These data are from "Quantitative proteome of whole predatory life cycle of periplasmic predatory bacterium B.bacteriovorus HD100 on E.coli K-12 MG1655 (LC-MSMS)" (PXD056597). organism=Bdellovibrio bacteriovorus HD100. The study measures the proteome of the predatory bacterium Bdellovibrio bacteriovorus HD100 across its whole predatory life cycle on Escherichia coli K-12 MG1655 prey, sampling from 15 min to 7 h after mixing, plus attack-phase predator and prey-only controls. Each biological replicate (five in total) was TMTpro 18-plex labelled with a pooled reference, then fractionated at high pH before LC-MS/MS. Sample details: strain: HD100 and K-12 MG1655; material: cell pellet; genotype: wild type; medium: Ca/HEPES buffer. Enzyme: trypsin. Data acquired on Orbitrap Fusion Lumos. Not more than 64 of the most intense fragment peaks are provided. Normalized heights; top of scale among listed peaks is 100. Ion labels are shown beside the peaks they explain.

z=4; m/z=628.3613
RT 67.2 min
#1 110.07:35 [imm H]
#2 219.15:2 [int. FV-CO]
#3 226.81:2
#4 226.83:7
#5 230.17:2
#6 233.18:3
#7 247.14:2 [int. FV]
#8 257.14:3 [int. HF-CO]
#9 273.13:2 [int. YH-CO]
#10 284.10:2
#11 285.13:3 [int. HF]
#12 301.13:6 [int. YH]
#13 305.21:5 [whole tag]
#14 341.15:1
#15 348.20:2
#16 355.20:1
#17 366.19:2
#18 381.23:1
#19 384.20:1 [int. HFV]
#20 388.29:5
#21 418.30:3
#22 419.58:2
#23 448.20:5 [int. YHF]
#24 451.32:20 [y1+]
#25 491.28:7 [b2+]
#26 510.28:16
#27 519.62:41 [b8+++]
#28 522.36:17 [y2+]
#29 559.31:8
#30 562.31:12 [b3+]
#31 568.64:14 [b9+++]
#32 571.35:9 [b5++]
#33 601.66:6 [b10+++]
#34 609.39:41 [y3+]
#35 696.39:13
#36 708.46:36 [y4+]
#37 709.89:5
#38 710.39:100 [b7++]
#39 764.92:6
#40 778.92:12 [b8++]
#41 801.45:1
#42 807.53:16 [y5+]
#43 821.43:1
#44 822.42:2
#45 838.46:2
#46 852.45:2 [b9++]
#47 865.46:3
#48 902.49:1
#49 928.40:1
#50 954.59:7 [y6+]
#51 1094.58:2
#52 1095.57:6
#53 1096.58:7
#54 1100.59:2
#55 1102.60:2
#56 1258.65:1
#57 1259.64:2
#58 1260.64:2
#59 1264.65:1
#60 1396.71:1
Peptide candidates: {"[+304.2071]-GEAFK[+304.2071]DYHFVVSAK[+304.2071]": 0.99}
PTMs: a TMTpro tag on the N-terminus, a TMTpro tag on K5 and a TMTpro tag on K14
Molecular formula: C99[13C]21H183N21[15N]6O30
Theoretical neutral mass: 2509.4151 Da
Share of listed intensity explained: 77%
Backbone bonds with an ion: 10 of 13
From protein: Uncharacterized protein (Bd2211, Q6ML12)
Neutral mass: 2509.416 Da